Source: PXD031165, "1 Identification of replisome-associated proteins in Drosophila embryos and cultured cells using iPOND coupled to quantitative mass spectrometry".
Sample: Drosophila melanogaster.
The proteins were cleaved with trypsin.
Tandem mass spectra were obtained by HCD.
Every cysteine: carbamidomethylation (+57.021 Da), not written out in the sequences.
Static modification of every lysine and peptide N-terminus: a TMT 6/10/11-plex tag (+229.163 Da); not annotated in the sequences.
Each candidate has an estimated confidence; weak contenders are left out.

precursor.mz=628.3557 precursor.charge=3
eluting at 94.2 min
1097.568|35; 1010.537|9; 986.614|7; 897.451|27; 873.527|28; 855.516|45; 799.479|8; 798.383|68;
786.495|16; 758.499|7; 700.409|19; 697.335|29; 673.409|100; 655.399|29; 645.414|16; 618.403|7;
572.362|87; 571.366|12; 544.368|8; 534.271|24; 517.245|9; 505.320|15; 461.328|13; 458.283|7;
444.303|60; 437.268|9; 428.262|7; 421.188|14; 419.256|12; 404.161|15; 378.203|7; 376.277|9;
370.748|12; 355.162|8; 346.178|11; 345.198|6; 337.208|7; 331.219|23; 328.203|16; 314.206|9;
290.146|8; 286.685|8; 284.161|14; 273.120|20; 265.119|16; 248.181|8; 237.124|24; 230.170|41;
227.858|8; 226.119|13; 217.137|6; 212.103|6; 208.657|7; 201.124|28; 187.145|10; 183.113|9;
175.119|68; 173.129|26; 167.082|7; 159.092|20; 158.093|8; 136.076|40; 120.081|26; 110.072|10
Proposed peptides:
  TIQTISLVTYLMDR (99%)
Modifications: only the fixed ones
Monoisotopic mass: 1882.0437 Da
Cleavages seen: 13 of 13
Stretches of unproven order: none
Interpreted peaks: immonium Y at 136.076, y1-NH3 at 158.093, IS-CO internal at 173.129, y1 at 175.119, IS-H2O internal at 183.113, IS internal at 201.124, cleaved tag at 230.170, TY-CO internal at 237.124, TY internal at 265.119, y2-NH3 at 273.120, y2 at 290.146, ISL internal at 314.206, b1 at 331.219, TYL internal at 378.203, y3-NH3 at 404.161, y3 at 421.188, b2 at 444.303, y4-NH3 at 517.245, y4 at 534.271, a3 at 544.368, b3 at 572.362, a4 at 645.414, b4-H2O at 655.399, b4 at 673.409, y5 at 697.335, a5 at 758.499, b5 at 786.495, y6 at 798.383, b6-H2O at 855.516, b6 at 873.527, y7 at 897.451, b7 at 986.614, y8 at 1010.537, y9 at 1097.568